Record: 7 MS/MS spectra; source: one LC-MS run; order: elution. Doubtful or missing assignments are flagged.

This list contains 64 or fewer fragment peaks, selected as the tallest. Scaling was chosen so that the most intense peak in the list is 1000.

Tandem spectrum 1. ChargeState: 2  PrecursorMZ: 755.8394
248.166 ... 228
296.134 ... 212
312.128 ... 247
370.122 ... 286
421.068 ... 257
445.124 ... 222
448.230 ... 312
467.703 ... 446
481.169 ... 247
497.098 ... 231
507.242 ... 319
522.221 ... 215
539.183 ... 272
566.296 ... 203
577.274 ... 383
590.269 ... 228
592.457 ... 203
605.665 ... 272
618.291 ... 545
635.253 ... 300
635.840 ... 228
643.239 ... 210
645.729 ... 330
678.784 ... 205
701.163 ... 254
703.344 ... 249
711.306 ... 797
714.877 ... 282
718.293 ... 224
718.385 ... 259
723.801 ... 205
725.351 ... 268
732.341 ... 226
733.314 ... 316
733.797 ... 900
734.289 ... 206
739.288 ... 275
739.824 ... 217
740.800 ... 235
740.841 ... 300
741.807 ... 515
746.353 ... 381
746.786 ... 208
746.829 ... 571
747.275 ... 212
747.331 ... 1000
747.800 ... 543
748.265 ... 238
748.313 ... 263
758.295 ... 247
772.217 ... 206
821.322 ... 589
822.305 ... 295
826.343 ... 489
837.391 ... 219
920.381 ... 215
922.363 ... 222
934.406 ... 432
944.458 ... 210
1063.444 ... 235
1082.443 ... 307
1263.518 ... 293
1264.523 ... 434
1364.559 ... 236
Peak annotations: [(448.230, "y4"), (577.274, "y5"), (296.134, "b3"), (635.253, "b6"), (821.322, "b7"), (934.406, "b8"), (467.703, "b8^2+"), (1063.444, "b9"), (1263.518, "b11"), (1364.559, "b12"), (678.784, "y12-NH3^2+"), (746.829, "p-H2O^2+"), (747.331, "p-NH3^2+"), (1264.523, "b11 13C")]
Assignment: HSAE(-18.01)NNWIEEATK [65%]; else HS(-18.01)AENNWIEEATK [20%]; else anything else [15%]

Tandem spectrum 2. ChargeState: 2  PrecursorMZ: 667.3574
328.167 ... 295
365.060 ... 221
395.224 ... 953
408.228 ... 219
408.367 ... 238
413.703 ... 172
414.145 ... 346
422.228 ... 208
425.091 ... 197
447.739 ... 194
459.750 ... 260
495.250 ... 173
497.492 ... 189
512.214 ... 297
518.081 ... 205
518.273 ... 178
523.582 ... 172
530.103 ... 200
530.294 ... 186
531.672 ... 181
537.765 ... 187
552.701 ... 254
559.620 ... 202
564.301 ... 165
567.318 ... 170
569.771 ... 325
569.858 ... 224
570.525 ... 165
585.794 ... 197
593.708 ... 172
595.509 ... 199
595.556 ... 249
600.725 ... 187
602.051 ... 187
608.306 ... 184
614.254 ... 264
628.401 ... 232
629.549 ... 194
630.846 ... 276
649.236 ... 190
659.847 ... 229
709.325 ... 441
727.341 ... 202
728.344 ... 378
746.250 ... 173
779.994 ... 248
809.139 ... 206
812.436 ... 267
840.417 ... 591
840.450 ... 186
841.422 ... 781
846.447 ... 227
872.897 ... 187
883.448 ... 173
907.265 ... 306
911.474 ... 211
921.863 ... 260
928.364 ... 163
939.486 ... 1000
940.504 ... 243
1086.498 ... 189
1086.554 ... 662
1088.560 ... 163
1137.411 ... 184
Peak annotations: [(395.224, "y3"), (328.167, "b3"), (727.341, "b7"), (840.417, "b8"), (939.486, "b9"), (1086.554, "b10"), (709.325, "b7-H2O"), (585.794, "b11-NH3^2+")]
Assignment: GNRPTNSIVFTK [70%]; else anything else [30%]

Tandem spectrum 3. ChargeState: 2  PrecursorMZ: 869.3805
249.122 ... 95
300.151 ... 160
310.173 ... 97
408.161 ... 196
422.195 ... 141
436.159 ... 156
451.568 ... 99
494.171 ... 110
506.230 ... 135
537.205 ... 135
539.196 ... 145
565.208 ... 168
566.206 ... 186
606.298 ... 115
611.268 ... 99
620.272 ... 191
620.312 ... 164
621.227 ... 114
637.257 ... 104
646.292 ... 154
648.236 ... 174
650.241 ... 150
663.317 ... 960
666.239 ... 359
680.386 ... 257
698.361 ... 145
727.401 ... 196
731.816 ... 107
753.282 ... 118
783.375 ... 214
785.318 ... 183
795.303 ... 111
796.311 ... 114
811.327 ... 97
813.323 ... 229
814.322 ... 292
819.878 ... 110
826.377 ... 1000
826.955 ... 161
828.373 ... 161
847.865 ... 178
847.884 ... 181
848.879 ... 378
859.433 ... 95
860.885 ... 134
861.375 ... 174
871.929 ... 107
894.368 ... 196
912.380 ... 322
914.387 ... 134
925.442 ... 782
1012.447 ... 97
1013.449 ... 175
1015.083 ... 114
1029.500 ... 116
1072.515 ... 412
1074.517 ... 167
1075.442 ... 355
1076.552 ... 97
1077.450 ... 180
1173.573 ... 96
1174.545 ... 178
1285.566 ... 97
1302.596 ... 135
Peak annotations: [(606.298, "y5"), (663.317, "y6"), (826.377, "y7"), (925.442, "y8"), (1072.515, "y9"), (1173.573, "y10"), (1302.596, "y11"), (731.816, "y12^2+"), (436.159, "b4"), (565.208, "b5"), (666.239, "b6"), (813.323, "b7"), (912.380, "b8"), (1075.442, "b9"), (646.292, "y6-NH3"), (1285.566, "y11-NH3"), (648.236, "b6-H2O"), (795.303, "b7-H2O"), (894.368, "b8-H2O"), (537.205, "a5"), (785.318, "a7"), (249.122, "int(TF)"), (796.311, "b7-H2O 13C")]
Assignment: AGFC(+57.02)ETFVYGGC(+57.02)K(+43.01)AK [90%]
Elemental formula: C76H112N20O23S2

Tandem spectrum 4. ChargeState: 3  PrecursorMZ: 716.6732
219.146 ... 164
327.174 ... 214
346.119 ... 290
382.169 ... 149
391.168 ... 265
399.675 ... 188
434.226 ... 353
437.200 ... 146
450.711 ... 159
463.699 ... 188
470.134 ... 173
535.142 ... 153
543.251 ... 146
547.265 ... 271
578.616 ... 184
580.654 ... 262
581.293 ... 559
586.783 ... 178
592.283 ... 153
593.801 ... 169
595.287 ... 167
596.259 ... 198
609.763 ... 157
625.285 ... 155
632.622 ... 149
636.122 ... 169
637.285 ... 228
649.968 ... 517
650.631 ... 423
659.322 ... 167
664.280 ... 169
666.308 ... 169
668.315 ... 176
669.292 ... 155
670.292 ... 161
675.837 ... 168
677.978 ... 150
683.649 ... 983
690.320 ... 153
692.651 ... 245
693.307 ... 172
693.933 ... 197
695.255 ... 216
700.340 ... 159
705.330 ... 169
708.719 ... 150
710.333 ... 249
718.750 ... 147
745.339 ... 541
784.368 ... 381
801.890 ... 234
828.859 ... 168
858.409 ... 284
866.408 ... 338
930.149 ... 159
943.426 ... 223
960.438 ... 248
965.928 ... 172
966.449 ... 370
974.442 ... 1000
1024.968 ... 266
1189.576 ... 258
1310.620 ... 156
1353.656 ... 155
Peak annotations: [(434.226, "y4"), (581.293, "y5"), (943.426, "y8"), (1189.576, "y10"), (595.287, "y10^2+"), (745.339, "y12^2+"), (801.890, "y13^2+"), (866.408, "y14^2+"), (974.442, "y16^2+"), (649.968, "y16^3+"), (1024.968, "y17^2+"), (683.649, "y17^3+"), (659.322, "b6"), (784.368, "b13^2+"), (700.340, "y6-H2O"), (399.675, "y7-NH3^2+"), (463.699, "y8-NH3^2+"), (586.783, "y10-NH3^2+"), (668.315, "y11-NH3^2+"), (965.928, "y16-NH3^2+"), (346.119, "int(SEE)"), (543.251, "int(ELHY)"), (547.265, "int(HYFV)")]
Assignment: VTSEELHYFVQN(-17.03)HFTSAR [25%]; else VTSEELHYFVQ(-17.03)NHFTSAR [15%]; else anything else [60%]

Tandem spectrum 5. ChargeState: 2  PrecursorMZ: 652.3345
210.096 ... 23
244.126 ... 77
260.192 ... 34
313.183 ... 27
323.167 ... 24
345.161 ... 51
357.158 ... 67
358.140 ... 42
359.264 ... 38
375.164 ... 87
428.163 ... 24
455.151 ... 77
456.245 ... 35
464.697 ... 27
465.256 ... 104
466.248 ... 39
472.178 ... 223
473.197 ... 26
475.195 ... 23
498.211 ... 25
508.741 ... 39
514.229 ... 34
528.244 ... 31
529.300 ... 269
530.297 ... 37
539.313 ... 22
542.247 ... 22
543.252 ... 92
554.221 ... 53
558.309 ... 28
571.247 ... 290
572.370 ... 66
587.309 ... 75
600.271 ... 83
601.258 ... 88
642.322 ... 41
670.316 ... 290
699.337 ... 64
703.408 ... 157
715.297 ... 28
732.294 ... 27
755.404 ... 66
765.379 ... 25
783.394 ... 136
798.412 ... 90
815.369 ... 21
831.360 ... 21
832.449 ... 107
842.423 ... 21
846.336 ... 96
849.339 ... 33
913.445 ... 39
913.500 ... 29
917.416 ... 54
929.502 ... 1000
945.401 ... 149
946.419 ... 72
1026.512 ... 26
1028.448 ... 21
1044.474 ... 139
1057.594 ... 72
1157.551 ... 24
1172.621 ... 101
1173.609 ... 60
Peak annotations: [(260.192, "y2"), (359.264, "y3"), (572.370, "y5"), (703.408, "y6"), (832.449, "y7"), (929.502, "y8"), (465.256, "y8^2+"), (1057.594, "y9"), (529.300, "y9^2+"), (1172.621, "y10"), (375.164, "b3"), (601.258, "b5"), (732.294, "b6"), (846.336, "b7"), (945.401, "b8"), (1044.474, "b9"), (1157.551, "b10"), (456.245, "y8-H2O^2+"), (357.158, "b3-H2O"), (358.140, "b3-NH3"), (464.697, "b8-NH3^2+"), (514.229, "b9-NH3^2+"), (917.416, "a8"), (244.126, "int(DK)"), (313.183, "int(NVV)"), (472.178, "int(PEMN)"), (571.247, "int(PEMNV)"), (670.316, "int(PEMNVV)")]
Assignment: MDKPEMNVVLK [99%]
Elemental formula: C56H98N14O17S2
Peptide ends: one end was not made by the enzyme

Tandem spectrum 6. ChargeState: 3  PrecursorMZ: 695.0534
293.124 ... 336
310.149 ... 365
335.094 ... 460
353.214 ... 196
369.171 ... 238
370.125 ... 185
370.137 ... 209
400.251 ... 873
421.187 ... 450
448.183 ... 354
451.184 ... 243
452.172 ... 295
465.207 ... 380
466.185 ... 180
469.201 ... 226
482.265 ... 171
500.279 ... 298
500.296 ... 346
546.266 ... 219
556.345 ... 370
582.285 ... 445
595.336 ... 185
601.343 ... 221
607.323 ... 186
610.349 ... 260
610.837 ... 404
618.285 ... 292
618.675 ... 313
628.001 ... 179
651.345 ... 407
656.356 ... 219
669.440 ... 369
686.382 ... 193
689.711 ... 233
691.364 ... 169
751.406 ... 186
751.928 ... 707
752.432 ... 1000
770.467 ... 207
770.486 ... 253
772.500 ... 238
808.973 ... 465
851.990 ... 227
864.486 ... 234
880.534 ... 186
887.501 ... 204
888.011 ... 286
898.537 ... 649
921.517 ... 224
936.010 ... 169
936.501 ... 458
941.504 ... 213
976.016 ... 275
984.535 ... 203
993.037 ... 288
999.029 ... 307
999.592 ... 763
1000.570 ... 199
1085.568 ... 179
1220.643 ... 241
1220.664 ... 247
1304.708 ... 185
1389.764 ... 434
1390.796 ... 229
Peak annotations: no assignments
Assignment: unassigned

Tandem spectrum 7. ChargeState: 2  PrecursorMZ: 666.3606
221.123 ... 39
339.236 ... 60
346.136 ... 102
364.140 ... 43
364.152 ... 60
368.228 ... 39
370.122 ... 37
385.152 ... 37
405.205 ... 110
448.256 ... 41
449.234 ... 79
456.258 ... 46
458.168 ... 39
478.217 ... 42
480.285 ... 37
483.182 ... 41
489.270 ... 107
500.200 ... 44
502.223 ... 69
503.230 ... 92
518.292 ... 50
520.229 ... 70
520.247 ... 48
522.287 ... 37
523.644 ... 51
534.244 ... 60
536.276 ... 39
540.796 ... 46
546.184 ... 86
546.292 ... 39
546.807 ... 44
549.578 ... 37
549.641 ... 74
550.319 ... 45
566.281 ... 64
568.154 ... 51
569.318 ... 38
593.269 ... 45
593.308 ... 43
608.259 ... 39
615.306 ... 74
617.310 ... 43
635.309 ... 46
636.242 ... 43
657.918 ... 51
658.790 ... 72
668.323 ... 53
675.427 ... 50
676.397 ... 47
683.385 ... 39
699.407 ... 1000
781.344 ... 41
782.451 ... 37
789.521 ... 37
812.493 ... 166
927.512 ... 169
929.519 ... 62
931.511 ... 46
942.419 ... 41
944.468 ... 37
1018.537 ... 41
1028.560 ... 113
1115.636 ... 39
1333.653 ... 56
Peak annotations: [(489.270, "y4"), (699.407, "y6"), (812.493, "y7"), (927.512, "y8"), (1028.560, "y9"), (405.205, "b4"), (520.229, "b5"), (502.223, "b5-H2O"), (615.306, "b6-H2O")]
Assignment: GVFTDIPISNIR [90%]
Elemental formula: C60H98N16O18
Peptide ends: one end was not made by the enzyme

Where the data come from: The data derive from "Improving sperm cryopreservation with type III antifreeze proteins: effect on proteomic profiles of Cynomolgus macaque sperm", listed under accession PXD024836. Proteolytic enzyme: trypsin. Acquisition was done on timsTOF Pro.